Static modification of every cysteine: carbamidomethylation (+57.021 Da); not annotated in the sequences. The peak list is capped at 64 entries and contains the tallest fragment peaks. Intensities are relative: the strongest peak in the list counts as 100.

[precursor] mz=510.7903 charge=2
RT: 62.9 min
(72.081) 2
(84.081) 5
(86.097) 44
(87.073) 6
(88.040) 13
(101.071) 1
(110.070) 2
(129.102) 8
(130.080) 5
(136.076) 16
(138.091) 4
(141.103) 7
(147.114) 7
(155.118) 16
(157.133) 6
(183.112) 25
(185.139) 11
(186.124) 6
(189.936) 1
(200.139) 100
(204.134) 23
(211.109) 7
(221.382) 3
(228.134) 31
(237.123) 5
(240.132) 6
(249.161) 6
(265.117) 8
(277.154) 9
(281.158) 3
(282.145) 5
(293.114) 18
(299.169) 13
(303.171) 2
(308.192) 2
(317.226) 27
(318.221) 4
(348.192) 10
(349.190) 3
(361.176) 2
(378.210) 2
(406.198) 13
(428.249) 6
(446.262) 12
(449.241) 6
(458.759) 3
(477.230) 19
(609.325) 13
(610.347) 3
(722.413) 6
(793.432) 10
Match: NLALYEIGK
Match confidence: 99%
Formula: C47H77N11O14
Monoisotopic mass: 1019.5651 Da
Mass error: +0.9 ppm
Share of listed intensity explained: 67%
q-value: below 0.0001
Protein match: Phenylalanine--tRNA ligase beta subunit (pheT, Q97S34)
Location: 572-580
Organism: Streptococcus pneumoniae
Neutral mass: 1019.566 Da
Residues the ladder does not order: N1-L2, E6-I7
Annotated peaks: 84.081 K-NH3 immonium; 86.097 L/I immonium; 129.102 y1-H2O; 136.076 Y immonium; 147.114 y1; 186.124 y2-H2O; 200.139 a2; 204.134 y2; 211.109 b2-NH3; 228.134 b2; 249.161 int(LY-CO); 265.117 int(YE-CO); 277.154 int(LY); 281.158 b3-H2O; 282.145 b3-NH3; 293.114 int(YE); 299.169 b3; 348.192 int(ALY); 406.198 int(LYE); 428.249 y4-H2O; 446.262 y4; 609.325 y5; 722.413 y6; 793.432 y7

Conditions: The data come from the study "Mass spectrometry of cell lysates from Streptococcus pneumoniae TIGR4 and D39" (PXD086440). The study covers Streptococcus pneumoniae TIGR4 and Streptococcus pneumoniae D39. Conditions of this sample: strain: TIGR4; genotype: wild type; material: cell lysate; extract: size-exclusion fractions 4-5, >10 kDa, SDS-PAGE band. Proteolysis: trypsin. Instrument of acquisition: Q Exactive HF.